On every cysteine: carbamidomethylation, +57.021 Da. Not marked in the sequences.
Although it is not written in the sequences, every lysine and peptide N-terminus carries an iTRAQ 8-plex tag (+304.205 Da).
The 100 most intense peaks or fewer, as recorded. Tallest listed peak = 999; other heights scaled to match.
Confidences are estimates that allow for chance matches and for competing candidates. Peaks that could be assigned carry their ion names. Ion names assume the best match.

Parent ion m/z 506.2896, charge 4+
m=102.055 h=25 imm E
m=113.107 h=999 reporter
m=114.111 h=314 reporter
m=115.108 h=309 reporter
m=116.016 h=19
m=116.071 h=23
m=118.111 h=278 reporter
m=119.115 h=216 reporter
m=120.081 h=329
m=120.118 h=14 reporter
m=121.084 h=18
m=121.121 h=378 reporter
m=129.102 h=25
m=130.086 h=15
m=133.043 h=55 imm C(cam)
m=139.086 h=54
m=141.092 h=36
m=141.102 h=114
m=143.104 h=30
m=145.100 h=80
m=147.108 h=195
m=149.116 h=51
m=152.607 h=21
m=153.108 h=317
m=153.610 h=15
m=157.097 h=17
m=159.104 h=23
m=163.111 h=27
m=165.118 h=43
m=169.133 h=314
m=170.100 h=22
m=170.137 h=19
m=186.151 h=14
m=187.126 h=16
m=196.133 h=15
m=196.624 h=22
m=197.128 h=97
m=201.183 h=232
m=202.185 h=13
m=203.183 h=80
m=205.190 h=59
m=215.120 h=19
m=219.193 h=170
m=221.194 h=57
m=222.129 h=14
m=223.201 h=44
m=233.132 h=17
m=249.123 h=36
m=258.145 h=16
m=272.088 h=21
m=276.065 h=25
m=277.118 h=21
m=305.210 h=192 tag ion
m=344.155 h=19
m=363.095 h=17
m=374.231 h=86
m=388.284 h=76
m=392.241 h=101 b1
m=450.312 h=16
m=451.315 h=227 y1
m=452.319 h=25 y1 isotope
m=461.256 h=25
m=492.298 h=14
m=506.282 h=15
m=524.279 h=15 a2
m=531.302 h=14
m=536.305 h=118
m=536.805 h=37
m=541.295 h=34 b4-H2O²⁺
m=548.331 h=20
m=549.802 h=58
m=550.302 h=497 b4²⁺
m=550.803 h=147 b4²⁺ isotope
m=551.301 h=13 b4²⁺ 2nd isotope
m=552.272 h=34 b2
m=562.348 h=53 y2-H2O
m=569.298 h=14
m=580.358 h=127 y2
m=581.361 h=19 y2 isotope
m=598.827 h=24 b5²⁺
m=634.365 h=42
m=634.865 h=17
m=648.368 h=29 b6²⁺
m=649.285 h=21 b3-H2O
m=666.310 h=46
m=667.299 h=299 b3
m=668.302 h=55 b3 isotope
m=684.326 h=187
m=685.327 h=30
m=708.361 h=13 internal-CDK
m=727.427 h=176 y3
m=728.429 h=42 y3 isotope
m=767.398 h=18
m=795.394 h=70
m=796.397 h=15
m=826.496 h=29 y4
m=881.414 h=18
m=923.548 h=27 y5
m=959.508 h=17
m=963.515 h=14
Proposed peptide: SCDKPVFEK
Estimated confidence: 0.99
Could also be: -
Modified residues: only the fixed ones
Monoisotopic mass: 2021.1384 Da
Explained intensity: 56%
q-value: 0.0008
Taxon: Capra hircus
Observed mass: 2021.129 Da
Stretches of unproven order: none

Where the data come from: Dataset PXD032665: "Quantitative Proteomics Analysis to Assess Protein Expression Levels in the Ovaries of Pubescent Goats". The material is from Capra hircus. Conditions of this sample: strain: Anhui white goat; material: ovary; itraq mix: prepubertal and pubertal ovaries. The peptides come from proteins digested with trypsin. Instrument | Q Exactive HF.